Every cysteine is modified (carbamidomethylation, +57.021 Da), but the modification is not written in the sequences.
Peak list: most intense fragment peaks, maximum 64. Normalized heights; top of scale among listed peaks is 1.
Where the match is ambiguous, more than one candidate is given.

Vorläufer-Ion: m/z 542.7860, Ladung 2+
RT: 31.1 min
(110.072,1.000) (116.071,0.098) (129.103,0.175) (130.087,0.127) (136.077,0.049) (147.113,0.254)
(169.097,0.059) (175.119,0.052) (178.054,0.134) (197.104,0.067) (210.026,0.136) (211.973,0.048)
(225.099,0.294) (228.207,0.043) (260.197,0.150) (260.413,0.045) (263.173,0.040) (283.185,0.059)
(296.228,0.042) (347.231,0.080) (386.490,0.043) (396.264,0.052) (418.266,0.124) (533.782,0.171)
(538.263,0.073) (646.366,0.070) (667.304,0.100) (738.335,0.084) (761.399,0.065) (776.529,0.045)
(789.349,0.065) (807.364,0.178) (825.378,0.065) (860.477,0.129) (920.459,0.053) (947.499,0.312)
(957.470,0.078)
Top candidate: HSVDVEASIK
Reliability: 99%
Modifications: none | Formula: C46H77N13O17 | Calculated monoisotopic mass: 1083.5560 Da | Precursor error: +1.3 ppm | Matched intensity: 77% | Bond coverage: 9 of 9 | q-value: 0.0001 | Stretches of unproven order: none
Ion assignments: 110.072 -> immonium H; 129.103 -> y1-H2O; 130.087 -> y1-NH3; 147.113 -> y1; 197.104 -> a2; 225.099 -> b2; 260.197 -> y2; 347.231 -> y3; 418.266 -> y4; 533.782 -> parent-H2O++; 538.263 -> b5; 646.366 -> y6; 667.304 -> b6; 738.335 -> b7; 761.399 -> y7; 807.364 -> b8-H2O; 825.378 -> b8; 860.477 -> y8; 920.459 -> b9-H2O; 947.499 -> y9

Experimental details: Cleavage enzyme: trypsin. Spectra from Q Exactive, fragmentation method HCD.